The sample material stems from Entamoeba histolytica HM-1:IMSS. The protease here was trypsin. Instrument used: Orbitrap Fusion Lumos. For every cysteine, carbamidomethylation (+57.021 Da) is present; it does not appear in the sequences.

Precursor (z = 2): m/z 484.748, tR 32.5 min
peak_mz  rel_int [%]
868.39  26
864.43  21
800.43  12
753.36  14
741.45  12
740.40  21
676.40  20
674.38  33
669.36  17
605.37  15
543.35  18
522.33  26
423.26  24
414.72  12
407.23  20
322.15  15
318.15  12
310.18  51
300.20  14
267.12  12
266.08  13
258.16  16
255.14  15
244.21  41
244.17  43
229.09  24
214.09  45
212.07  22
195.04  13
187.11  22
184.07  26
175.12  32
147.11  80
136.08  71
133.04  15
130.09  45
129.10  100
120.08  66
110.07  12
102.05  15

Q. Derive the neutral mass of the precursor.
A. M = (m/z − 1.00728) × 2 = 967.481 Da.

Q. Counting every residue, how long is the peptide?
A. A total of 8 residues.

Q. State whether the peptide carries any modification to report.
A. Yes. To report: oxidation on M4.

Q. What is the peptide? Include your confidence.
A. NNAM(+15.99)VLYK, probability 0.99

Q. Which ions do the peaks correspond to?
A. 147.11 is y1, 310.18 is y2, 423.26 is y3, 522.33 is y4, 669.36 is y5, 740.40 is y6, 229.09 is b2, 129.10 is y1-18, 130.09 is y1-17, 605.37 is y5-64, 676.40 is y6-64, 212.07 is b2-17, 318.15 is internal AM(+15.99)V, 136.08 is imm Y

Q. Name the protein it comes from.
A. Lipid phosphate phosphatase, putative (EHI_176830, C4MB00), residues 47 to 54.

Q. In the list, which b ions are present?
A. b2.

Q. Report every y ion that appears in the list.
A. y1, y2, y3, y4, y5 and y6.

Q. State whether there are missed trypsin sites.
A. It has none.